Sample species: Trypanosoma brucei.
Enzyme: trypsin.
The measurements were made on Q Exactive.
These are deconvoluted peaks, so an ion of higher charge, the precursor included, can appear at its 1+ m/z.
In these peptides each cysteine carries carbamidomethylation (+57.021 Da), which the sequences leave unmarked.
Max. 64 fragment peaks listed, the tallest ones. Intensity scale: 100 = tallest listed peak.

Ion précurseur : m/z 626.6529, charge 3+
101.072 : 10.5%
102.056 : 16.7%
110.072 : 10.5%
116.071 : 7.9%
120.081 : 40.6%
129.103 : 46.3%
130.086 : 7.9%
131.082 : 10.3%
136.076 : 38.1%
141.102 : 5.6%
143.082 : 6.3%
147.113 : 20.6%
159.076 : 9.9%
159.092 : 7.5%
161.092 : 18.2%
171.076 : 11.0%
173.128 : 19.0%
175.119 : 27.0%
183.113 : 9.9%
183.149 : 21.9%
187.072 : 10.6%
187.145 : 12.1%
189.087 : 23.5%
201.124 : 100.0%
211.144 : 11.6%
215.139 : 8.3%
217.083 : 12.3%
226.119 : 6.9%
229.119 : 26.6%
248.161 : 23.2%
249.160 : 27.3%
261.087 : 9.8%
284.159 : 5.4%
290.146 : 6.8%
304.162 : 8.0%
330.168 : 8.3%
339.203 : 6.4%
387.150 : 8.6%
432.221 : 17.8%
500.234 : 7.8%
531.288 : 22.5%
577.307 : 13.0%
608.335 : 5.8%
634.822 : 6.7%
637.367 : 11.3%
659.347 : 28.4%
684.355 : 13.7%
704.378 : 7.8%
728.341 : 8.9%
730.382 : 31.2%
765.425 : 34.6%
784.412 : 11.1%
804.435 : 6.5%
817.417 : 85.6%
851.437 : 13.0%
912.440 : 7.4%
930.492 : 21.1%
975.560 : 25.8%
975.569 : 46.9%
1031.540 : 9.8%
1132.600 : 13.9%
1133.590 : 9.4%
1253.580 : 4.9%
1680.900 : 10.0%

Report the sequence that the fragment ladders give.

At charge 3+, a precursor m/z of 626.6529 gives a neutral mass of 1876.937 Da.

From the C-terminus, the y series, with water plus one proton (19.018) as its origin:
y1 175.119: +156.101 = R
y2 304.162: +129.043 = E
y3 432.221: +128.059 = Q
y4 531.288: +99.067 = V
y5 659.347: +128.059 = Q
y6 730.382: +71.035 = A
y7 817.417: +87.035 = S
y8 930.492: +113.075 = L/I
y9 1031.540: +101.048 = T
y10 1132.600: +101.060 = T
Delta mass, final y ion to intact peptide (MH+): 745.34 = a stretch that the mass alone does not identify

Take a proton (1.007) as the start and read the b series from the N-terminus:
b2 229.119: +228.112 = a gap that fits D + L/I, or E + V, or M + P (order open)
b3 330.168: +101.049 = T

Joining the ladders at b 330.168 and y 1132.600: 416.18 = a stretch that the mass alone does not identify

That gives [gap 228.112]T[gap 416.18]TTLSAQVQER; these steps do not settle the rest. L stands for leucine or isoleucine, which have the same mass.

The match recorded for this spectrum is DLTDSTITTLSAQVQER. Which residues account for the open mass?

228.112 = DL (calculated 228.111)
416.18 = DSTI (calculated 416.191)
Calculated mass 1876.938 Da; observed 1876.937 Da.

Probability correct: 99%
Annotated peaks:
101.072 immonium Q
102.056 immonium E
175.119 y1
201.124 a2
229.119 b2
304.162 y2
330.168 b3
432.221 y3
531.288 y4
659.347 y5
728.341 b7-H2O
730.382 y6
817.417 y7
930.492 y8
1031.540 y9
1132.600 y10